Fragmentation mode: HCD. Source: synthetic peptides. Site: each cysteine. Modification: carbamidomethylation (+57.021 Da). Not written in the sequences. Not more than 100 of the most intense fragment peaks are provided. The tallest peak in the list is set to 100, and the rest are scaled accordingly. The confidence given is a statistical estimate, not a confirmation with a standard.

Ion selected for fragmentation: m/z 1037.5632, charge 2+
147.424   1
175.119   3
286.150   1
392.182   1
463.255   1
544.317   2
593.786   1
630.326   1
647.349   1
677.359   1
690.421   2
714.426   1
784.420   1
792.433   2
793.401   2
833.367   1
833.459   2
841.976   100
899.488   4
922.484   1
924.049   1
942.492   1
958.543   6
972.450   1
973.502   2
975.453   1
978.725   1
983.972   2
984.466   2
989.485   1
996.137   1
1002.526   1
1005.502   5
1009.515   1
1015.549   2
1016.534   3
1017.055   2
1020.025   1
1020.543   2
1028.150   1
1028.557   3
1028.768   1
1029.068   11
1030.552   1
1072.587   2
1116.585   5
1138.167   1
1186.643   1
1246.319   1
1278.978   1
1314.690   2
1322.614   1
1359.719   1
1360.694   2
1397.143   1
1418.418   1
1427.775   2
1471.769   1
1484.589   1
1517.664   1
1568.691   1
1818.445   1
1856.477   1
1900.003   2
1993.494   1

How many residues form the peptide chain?
Its length is 17 residues.

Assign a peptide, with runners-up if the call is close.
LYDVRIQNNPFGIQIQR
Match probability: 0.99

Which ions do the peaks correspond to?
y1 = 175.119; y2-NH3 = 286.150; b3 = 392.182; y4 = 544.317; b5-NH3 = 630.326; b5 = 647.349; y6 = 714.426; y13 2+ = 792.433; y14-NH3 2+ = 833.459; y14 2+ = 841.976; y15 2+ = 899.488; y8 = 958.543; b8 = 1002.526; p-H2O 2+ = 1028.557; y9 = 1072.587; b9 = 1116.585; y10 = 1186.643; y11 = 1314.690; b11 = 1360.694; y12 = 1427.775; b16 = 1900.003

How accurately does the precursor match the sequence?
With a calculated m/z of 1037.5633, the error comes to -0.1 ppm.

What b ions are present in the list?
b3, b5, b8, b9, b11 and b16.